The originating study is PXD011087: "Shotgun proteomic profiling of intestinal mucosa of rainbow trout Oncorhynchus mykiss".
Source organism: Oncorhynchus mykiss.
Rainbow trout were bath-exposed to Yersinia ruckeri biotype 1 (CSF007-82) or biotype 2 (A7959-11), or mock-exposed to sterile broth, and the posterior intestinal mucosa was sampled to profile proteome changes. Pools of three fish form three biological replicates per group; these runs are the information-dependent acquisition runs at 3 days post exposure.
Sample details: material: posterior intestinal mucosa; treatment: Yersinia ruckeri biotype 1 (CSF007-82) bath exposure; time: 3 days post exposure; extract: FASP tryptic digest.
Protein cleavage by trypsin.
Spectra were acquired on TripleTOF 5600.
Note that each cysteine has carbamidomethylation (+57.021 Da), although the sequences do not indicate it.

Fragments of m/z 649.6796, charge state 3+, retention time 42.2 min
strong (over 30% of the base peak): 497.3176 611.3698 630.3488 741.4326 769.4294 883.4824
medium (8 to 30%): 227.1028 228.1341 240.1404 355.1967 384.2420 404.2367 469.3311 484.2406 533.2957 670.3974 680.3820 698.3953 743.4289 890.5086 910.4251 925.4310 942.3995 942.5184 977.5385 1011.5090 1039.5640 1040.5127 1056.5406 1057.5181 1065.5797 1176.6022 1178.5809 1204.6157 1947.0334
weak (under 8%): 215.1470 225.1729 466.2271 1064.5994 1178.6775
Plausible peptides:
* RLNINSANSSFLPEKEK, probability 99%
Molecular formula: C84H139N25O28 | Calculated monoisotopic mass: 1946.0221 Da | Explained intensity: 67% | Backbone bonds with an ion: 11 of 16 | Precursor neutral mass: 1946.017 Da
Peak labels:
ion	m/z
y(5)+	630.3488
b(7)+	769.4294
b(8)+	883.4824
b(5)+	611.3698
b(4)+	497.3176
b(11)+	1204.6157
y(6)+	743.4289
b(10)+	1057.5181
b(6)+	698.3953
y(7)+	890.5086
internal PE	227.1028
y(8)+	977.5385
p+	1947.0334
internal PEKE	484.2406
internal LN	228.1341
b(6)-H2O+	680.3820
internal PEK	355.1967
b(3)+	384.2420
y(4)+	533.2957
b(10)-NH3+	1040.5127